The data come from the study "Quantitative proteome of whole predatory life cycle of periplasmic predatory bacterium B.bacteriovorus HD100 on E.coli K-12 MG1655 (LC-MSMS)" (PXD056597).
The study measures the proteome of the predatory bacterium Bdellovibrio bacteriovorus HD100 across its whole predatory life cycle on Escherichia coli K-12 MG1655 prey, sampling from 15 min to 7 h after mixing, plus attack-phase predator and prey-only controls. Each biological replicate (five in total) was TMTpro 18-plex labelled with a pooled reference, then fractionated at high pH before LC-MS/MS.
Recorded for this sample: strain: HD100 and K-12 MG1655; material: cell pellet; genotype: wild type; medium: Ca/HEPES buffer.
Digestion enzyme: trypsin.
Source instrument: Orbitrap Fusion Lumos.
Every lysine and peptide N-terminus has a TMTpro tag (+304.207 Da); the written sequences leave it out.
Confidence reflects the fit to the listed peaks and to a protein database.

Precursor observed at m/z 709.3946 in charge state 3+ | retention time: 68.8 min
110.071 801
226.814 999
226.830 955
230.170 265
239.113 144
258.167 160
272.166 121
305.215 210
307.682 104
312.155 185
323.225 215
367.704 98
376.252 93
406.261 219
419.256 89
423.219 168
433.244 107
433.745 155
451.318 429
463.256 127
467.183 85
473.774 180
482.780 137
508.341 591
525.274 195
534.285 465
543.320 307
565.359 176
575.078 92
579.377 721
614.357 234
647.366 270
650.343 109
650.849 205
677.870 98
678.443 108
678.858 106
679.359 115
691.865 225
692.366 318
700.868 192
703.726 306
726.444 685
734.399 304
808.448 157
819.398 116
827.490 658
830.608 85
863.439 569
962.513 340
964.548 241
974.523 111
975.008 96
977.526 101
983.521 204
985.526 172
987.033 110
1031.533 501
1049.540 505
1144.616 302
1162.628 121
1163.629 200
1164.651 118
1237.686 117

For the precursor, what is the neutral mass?
2125.162 Da, obtained as 3 × (m/z − 1.00728).

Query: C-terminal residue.
K, that is, lysine.

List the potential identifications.
#1 NDLSEVSLHTFAGK | very strong

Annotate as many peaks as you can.
451.32 y1+ +K
508.34 y2+ +G
579.38 y3+ +A
726.44 y4+ +F
827.49 y5+ +T
964.55 y6+ +H
482.78 y6++
419.26 b1+ +N
534.29 b2+ +D
647.37 b3+ +L
734.40 b4+ +S
863.44 b5+ +E
962.51 b6+ +V
1049.54 b7+ +S
1162.63 b8+ +L
650.34 b9++ +H
700.87 b10++ +T
473.77 y6-H2O++
1031.53 b7-H2O+
1144.62 b8-H2O+
691.87 b10-H2O++
703.73 precursor-NH3+++
239.11 internal HT
110.07 immonium H
305.22 whole tag
692.37 b10-H2O++ 13C